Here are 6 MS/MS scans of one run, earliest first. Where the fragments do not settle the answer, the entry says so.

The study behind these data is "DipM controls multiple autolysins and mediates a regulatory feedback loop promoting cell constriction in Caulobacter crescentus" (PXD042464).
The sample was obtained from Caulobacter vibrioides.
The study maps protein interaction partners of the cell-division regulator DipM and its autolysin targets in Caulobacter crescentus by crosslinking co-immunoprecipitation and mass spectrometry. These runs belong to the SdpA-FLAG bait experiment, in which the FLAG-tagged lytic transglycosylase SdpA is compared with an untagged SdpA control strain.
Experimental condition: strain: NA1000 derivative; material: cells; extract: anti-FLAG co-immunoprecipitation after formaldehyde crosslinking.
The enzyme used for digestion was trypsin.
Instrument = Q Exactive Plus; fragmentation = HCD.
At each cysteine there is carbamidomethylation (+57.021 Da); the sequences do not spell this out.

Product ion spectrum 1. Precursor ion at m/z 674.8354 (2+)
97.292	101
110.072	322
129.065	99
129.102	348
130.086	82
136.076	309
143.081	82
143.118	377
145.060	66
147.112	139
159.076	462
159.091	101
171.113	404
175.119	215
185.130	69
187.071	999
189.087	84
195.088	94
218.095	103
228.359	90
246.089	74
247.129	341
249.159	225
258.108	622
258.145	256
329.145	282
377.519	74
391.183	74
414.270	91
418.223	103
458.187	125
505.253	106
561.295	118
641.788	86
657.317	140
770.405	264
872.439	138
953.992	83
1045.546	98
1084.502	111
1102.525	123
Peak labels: 247.13 -> y2; 391.18 -> y4; 187.07 -> b2; 258.11 -> b3; 329.15 -> b4; 458.19 -> b5; 657.32 -> b7; 770.41 -> b8; 1102.53 -> b12; 159.08 -> a2; 143.08 -> AA internal; 143.12 -> GL-CO internal; 145.06 -> SG internal; 171.11 -> GL internal; 185.13 -> AL internal; 189.09 -> ST internal; 258.15 -> EK internal
Proposed peptide: DAAAEKALSTSGLD
Estimated probability: 0.99
Alternative assignments: none in contention
Modified residues: none
Error: +3.3 ppm
Cleavages seen: 8 of 13
Source protein: Soluble lytic murein transglycosylase SdpA (sdpA, A0A0H3C7P1)

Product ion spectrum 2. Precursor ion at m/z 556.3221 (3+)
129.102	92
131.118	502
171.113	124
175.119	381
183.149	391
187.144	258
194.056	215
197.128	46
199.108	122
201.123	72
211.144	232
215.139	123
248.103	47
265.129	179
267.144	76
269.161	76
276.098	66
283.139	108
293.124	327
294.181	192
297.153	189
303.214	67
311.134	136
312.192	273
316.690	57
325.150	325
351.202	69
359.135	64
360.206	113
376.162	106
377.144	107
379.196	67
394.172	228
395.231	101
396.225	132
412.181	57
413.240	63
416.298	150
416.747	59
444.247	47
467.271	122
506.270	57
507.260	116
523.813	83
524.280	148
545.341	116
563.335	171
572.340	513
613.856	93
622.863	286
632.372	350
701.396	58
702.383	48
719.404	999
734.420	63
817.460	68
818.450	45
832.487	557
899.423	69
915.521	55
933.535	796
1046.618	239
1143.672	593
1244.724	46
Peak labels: no ion series assigned
Proposed peptide: no confident match

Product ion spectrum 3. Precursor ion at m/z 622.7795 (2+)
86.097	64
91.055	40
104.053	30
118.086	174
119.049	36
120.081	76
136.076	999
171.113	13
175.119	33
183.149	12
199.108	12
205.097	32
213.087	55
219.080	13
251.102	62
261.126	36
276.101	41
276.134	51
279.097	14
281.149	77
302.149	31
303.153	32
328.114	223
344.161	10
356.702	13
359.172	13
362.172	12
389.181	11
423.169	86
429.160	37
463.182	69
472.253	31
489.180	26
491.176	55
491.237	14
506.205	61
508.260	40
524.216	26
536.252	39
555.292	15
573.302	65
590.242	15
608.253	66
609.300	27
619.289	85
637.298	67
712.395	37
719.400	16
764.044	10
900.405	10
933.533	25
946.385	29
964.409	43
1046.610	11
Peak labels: 118.09 -> y1; 281.15 -> y2; 608.25 -> y5; 205.10 -> b2; 276.13 -> b3; 423.17 -> b4; 536.25 -> b5; 637.30 -> b6; 964.41 -> b9; 590.24 -> y5-H2O; 359.17 -> b4-CH4SO; 472.25 -> b5-CH4SO; 573.30 -> b6-CH4SO; 619.29 -> b6-H2O; 900.41 -> b9-CH4SO; 946.39 -> b9-H2O; 508.26 -> a5; 171.11 -> TP-CO internal; 199.11 -> TP internal; 213.09 -> PD internal; 219.08 -> AM[Oxidation] internal; 251.10 -> DY-CO internal; 261.13 -> M[Oxidation]L internal; 276.10 -> GAM[Oxidation] internal; 279.10 -> DY internal; 328.11 -> PDD internal; 344.16 -> M[Oxidation]LT-H2O internal; 362.17 -> M[Oxidation]LT internal; 429.16 -> TPDD internal; 491.18 -> PDDY internal; 86.10 -> immonium L/I; 104.05 -> immonium M; 120.08 -> immonium F; 136.08 -> immonium Y
Proposed peptide: FGAM[Oxidation]LTPDDYV
Estimated probability: 0.99
Alternative assignments: none in contention
Modified residues: oxidation on M4
Error: +1.1 ppm
Cleavages seen: 7 of 10
Source protein: Soluble lytic murein transglycosylase SdpA (sdpA, A0A0H3C7P1)

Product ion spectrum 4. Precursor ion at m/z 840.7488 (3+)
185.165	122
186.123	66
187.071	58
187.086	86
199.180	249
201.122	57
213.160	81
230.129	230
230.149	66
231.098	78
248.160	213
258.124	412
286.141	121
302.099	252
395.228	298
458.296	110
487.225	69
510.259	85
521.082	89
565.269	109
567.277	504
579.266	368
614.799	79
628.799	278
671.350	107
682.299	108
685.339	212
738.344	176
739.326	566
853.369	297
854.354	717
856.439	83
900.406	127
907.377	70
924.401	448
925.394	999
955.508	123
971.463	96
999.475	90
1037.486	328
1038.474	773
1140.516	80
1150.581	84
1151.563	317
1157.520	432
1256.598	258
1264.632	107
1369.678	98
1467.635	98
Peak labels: 248.16 -> y2; 395.23 -> y3; 510.26 -> y4; 567.28 -> y5; 682.30 -> y6; 739.33 -> y7; 854.35 -> y8; 925.39 -> y9; 1038.47 -> y10; 1151.56 -> y11; 1264.63 -> y12; 258.12 -> b2; 856.44 -> b8; 971.46 -> b9; 1157.52 -> b11; 579.27 -> b11²⁺; 1256.60 -> b12; 628.80 -> b12²⁺; 1369.68 -> b13; 685.34 -> b13²⁺; 230.15 -> y2-H2O; 907.38 -> y9-H2O; 1140.52 -> b11-NH3; 230.13 -> a2; 185.17 -> VL-CO internal; 186.12 -> GK internal; 187.07 -> GE internal; 213.16 -> VL internal; 286.14 -> GID internal; 302.10 -> DGE internal
Proposed peptide: AWGKDQGIDGEVLLIADGN[Deamidated]GDFTK
Estimated probability: 0.98
Alternative assignments: none in contention
Modified residues: deamidation on N19
Error: +2.6 ppm
Cleavages seen: 15 of 23
Source protein: Glutathione-dependent peroxiredoxin (CCNA_03505, A0A0H3CD91)

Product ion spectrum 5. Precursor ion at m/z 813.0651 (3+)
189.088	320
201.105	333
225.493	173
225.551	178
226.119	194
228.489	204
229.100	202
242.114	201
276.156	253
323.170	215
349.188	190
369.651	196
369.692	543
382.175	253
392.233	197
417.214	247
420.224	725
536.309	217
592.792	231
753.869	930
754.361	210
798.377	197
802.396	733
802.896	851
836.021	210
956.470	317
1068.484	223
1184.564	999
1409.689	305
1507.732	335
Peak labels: 276.16 -> y2; 536.31 -> y4; 956.47 -> y8; 1184.56 -> y10; 592.79 -> y10²⁺; 1409.69 -> y13; 753.87 -> y14²⁺; 802.40 -> y15²⁺; 189.09 -> b2; 242.11 -> b3-H2O; 201.11 -> PM-CO internal; 226.12 -> PGA internal; 229.10 -> PM internal; 323.17 -> PPGA internal; 349.19 -> PPPG internal; 417.21 -> APTF internal; 420.22 -> PPPGA internal; 802.90 -> y15²⁺ iso1
Proposed peptide: STASAPTFAPPPGAPMSFADIFEK
Estimated probability: 0.90
Alternative assignments: none in contention
Modified residues: none
Error: +2.6 ppm
Cleavages seen: 8 of 23
Source protein: DegP/HtrA-family serine protease (CCNA_02846, A0A0H3CA51)

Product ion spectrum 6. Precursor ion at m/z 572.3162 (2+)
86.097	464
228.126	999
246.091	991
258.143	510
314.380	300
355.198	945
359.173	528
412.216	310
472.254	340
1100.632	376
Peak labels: 258.14 -> y3; 355.20 -> y4; 412.22 -> y5; 246.09 -> b2; 359.17 -> b3; 472.25 -> b4; 86.10 -> immonium L/I
Proposed peptide: MNLILFGPPAA
Estimated probability: 0.99
Alternative assignments: none in contention
Modified residues: none
Error: +1.8 ppm
Cleavages seen: 6 of 10
Source protein: Adenylate kinase (adk, B8H4F5)